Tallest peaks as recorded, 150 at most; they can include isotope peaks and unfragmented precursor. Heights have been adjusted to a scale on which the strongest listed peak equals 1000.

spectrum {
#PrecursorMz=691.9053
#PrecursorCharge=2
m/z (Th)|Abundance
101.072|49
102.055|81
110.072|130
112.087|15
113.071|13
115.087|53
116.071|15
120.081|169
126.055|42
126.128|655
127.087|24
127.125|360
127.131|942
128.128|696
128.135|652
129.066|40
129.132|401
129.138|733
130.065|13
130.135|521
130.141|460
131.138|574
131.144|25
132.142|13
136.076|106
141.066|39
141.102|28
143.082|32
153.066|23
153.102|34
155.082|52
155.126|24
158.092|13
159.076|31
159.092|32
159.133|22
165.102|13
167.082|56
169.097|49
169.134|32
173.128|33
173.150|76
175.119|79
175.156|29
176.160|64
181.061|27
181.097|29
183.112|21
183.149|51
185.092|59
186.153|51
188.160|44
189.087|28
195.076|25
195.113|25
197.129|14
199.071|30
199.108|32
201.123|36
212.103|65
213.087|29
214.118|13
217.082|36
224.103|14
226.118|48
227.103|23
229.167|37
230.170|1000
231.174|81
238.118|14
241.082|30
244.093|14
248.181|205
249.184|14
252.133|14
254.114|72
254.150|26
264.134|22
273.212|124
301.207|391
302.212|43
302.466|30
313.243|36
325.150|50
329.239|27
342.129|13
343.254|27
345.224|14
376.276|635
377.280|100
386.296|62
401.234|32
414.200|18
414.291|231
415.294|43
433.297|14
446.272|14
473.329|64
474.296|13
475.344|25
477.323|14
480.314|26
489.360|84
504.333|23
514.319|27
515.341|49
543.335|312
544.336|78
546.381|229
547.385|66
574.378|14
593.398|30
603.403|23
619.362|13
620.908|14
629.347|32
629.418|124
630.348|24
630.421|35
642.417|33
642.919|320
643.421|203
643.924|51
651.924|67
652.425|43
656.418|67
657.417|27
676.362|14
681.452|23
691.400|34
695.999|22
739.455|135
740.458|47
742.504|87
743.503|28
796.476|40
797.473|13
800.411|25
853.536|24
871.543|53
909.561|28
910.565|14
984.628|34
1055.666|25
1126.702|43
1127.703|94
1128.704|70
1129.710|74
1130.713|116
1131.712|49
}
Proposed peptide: [TMT6plex]-ALELT[Phospho]GLK[TMT6plex] 99%
Calculated mass: 1381.7988 Da | Matched intensity: 73% | Observed mass: 1381.796 Da | Stretches of unproven order: none
Peak labels: 102.055 -> immonium E, 126.128 -> reporter ion, 127.125 -> reporter ion, 127.131 -> reporter ion, 128.128 -> reporter ion, 128.135 -> reporter ion, 129.132 -> reporter ion, 129.138 -> reporter ion, 130.135 -> reporter ion, 130.141 -> reporter ion, 131.138 -> reporter ion, 131.144 -> reporter ion, 132.142 -> reporter ion iso1, 230.170 -> tag ion, 231.174 -> tag ion iso1, 273.212 -> a1, 301.207 -> b1, 302.212 -> b1 iso1, 376.276 -> y1, 377.280 -> y1 iso1, 386.296 -> a2, 414.291 -> b2, 415.294 -> b2 iso1, 489.360 -> y2, 515.341 -> a3, 543.335 -> b3, 544.336 -> b3 iso1, 546.381 -> y3, 547.385 -> y3 iso1, 629.418 -> y4-H3PO4, 630.421 -> y4-H3PO4 iso1, 642.919 -> prec-H3PO4(2+), 643.421 -> prec-H3PO4(2+) iso1, 643.924 -> prec-H3PO4(2+) iso2, 656.418 -> b4, 657.417 -> b4 iso1, 739.455 -> b5-H3PO4, 740.458 -> b5-H3PO4 iso1, 742.504 -> y5-H3PO4, 743.503 -> y5-H3PO4 iso1, 796.476 -> b6-H3PO4, 797.473 -> b6-H3PO4 iso1, 871.543 -> y6-H3PO4, 909.561 -> b7-H3PO4, 910.565 -> b7-H3PO4 iso1, 984.628 -> y7-H3PO4

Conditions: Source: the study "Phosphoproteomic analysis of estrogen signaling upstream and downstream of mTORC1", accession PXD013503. organism=Homo sapiens. Experimental condition: strain: MCF-7; material: cells; mixed conditions: estrogen; estrogen plus rapamycin. The mass spectrometer used for acquisition was Q Exactive.